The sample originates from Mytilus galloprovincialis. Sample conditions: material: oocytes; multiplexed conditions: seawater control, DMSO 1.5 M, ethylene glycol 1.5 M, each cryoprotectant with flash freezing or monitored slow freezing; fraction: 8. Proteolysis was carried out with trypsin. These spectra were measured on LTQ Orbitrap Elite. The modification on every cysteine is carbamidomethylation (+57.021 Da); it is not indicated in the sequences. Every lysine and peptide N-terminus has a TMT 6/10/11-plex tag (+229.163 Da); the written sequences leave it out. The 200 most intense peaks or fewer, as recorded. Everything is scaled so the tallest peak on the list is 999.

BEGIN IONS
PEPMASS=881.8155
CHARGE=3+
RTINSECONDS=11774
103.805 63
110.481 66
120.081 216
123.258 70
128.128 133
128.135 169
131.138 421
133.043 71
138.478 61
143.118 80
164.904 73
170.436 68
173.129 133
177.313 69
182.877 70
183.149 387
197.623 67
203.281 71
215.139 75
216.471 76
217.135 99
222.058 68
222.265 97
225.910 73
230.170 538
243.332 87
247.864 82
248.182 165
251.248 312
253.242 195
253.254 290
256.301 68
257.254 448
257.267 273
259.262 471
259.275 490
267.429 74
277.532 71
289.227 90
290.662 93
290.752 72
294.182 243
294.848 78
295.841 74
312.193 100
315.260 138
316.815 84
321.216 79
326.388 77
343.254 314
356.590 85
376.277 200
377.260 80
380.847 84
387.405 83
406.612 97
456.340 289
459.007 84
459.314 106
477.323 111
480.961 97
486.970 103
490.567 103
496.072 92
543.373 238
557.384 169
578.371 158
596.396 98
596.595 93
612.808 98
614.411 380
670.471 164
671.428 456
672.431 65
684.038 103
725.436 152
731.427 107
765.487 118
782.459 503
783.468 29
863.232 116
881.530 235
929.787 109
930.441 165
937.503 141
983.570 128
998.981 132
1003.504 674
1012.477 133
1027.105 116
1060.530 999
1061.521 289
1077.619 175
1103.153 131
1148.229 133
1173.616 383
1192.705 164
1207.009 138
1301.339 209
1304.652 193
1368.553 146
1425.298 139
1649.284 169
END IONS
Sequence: ILSAGCGDGIMFPITVGFTTK
Reliability: confident, 99%
Modifications: only the fixed ones
Precursor mass error: +1.1 ppm
Explained intensity: 43%
Backbone bonds with an ion: 15 of 20
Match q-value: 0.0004
Source protein: Vitelline envelope sperm lysin receptor C-terminal domain-containing protein (MGAL_10B065699, A0A8B6EYP3)
Species: Mytilus galloprovincialis
Residues the ladder does not order: C6-D8, P13-V16
Fragment matches: y1 at 376.277, y2 at 477.323, y3 at 578.371, y4 at 725.436, y5 at 782.459, y9 at 1192.705, b1 at 343.254, b2 at 456.340, b3 at 543.373, b4 at 614.411, b5 at 671.428, b8 at 1003.504, b9 at 1060.530, b10 at 1173.616, b11 at 1304.652, y2-H2O at 459.314, b4-H2O at 596.396, a1 at 315.260, internal PIT-H2O at 294.182, internal PIT at 312.193, imm F at 120.081, imm C(cam) at 133.043, whole tag at 230.170, tag reporter at 128.128, tag reporter at 128.135, tag reporter at 131.138, b5 13C at 672.431, y5 13C at 783.468